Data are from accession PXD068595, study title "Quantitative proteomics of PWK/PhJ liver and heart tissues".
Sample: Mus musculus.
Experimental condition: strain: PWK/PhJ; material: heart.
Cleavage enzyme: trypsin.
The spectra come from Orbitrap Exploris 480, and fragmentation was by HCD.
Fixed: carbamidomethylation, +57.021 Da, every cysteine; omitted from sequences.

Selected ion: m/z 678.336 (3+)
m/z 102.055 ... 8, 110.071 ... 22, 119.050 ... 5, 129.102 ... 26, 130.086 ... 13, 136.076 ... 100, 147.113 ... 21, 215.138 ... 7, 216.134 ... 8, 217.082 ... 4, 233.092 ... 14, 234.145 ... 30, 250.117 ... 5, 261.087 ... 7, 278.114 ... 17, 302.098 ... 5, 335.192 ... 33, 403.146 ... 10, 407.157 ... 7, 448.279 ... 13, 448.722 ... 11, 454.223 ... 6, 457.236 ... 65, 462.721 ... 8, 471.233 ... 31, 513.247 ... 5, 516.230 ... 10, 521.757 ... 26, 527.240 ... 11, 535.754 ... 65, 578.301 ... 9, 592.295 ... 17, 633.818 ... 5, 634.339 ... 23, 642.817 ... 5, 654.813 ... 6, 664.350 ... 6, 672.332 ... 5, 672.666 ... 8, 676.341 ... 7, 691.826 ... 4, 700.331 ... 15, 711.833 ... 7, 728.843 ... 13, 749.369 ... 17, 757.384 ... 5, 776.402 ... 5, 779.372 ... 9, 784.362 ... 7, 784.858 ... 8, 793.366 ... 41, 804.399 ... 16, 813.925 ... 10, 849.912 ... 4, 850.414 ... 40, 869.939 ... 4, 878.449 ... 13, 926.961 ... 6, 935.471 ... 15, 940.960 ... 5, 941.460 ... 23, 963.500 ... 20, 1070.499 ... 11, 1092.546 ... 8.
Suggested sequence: YNELRQHEITDGEITSK
Certainty: secure, 99%
Modified residues: none; Molecular formula: C86H137N25O32; Calculated monoisotopic mass: 2031.9861 Da; Intensity explained: 81%; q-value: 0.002; Order not fixed by the main ion series: none
Peak labels: 102.055 [immonium E]; 110.071 [immonium H]; 129.102 [y1-H2O]; 130.086 [y1-NH3]; 136.076 [immonium Y]; 147.113 [y1]; 215.138 [internal IT]; 216.134 [y2-H2O]; 217.082 [internal TD]; 234.145 [y2]; 250.117 [a2]; 261.087 [b2-NH3]; 278.114 [b2]; 302.098 [internal DGE]; 335.192 [y3]; 403.146 [internal TDGE]; 407.157 [b3]; 448.279 [y4]; 462.721 [b7-NH3^2+]; 471.233 [b7^2+]; 527.240 [b8-NH3^2+]; 535.754 [b8^2+]; 592.295 [b9^2+]; 633.818 [b10-H2O^2+]; 634.339 [y6]; 642.817 [b10^2+]; 672.332 [prec-H2O^3+]; 672.666 [prec-NH3^3+]; 676.341 [b5]; 691.826 [b11-NH3^2+]; 700.331 [b11^2+]; 728.843 [b12^2+]; 749.369 [y7]; 757.384 [y13^2+]; 776.402 [a6]; 784.362 [b13-H2O^2+]; 784.858 [b13-NH3^2+]; 793.366 [b13^2+]; 804.399 [b6]; 813.925 [y14^2+]; 849.912 [b14^2+]; 850.414 [y8]; 869.939 [y15-NH3^2+]; 878.449 [y15^2+]; 926.961 [y16-NH3^2+]; 935.471 [y16^2+]; 941.460 [b7]; 963.500 [y9]; 1070.499 [b8]; 1092.546 [y10]